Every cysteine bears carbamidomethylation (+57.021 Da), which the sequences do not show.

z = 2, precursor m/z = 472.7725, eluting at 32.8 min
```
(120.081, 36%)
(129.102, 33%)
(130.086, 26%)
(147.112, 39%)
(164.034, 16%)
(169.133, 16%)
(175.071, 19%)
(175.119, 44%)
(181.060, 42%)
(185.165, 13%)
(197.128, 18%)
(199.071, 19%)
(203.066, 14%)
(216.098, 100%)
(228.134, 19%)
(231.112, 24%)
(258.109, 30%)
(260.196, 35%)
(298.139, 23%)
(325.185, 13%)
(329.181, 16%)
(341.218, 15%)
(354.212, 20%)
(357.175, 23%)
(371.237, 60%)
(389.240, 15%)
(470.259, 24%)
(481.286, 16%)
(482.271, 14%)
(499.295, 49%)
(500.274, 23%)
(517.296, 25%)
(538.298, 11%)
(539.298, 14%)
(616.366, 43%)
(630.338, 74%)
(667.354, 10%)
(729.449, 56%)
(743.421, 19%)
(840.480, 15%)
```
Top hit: SQLVQELK
Confidence in the match: 99%
Mods: none
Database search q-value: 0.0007
Precursor neutral mass: 943.530 Da
Peak identities:
```
(120.081, 36%) = unknown
(129.102, 33%) = y(1)-H2O
(130.086, 26%) = y(1)-NH3
(147.112, 39%) = y(1)
(164.034, 16%) = unknown
(169.133, 16%) = unknown
(175.071, 19%) = unknown
(175.119, 44%) = unknown
(181.060, 42%) = unknown
(185.165, 13%) = unknown
(197.128, 18%) = unknown
(199.071, 19%) = b(2)-NH3
(203.066, 14%) = unknown
(216.098, 100%) = b(2)
(228.134, 19%) = internal-VQ
(231.112, 24%) = unknown
(258.109, 30%) = internal-QE
(260.196, 35%) = y(2)
(298.139, 23%) = unknown
(325.185, 13%) = unknown
(329.181, 16%) = b(3)
(341.218, 15%) = internal-QLV
(354.212, 20%) = unknown
(357.175, 23%) = internal-VQE
(371.237, 60%) = unknown
(389.240, 15%) = y(3)
(470.259, 24%) = internal-LVQE
(481.286, 16%) = unknown
(482.271, 14%) = unknown
(499.295, 49%) = unknown
(500.274, 23%) = y(4)-NH3
(517.296, 25%) = y(4)
(538.298, 11%) = b(5)-H2O
(539.298, 14%) = unknown
(616.366, 43%) = y(5)
(630.338, 74%) = unknown
(667.354, 10%) = unknown
(729.449, 56%) = y(6)
(743.421, 19%) = unknown
(840.480, 15%) = y(7)-NH3
```
Probably mixed in: DSLMQPVR (2+, m/z 473.24): y(1) = 175.12, b(2) = 203.07, y(3) = 371.24, y(4) = 499.30, y(5) = 630.34, y(6) = 743.42

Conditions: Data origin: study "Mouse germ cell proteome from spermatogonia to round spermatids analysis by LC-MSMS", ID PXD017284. The sample was sourced from Mus musculus. The sample: material: male germ cells; time: round spermatids; fraction: fraction 1. The proteins were cleaved with trypsin. Instrument used: Q Exactive HF. Fragmentation used: HCD.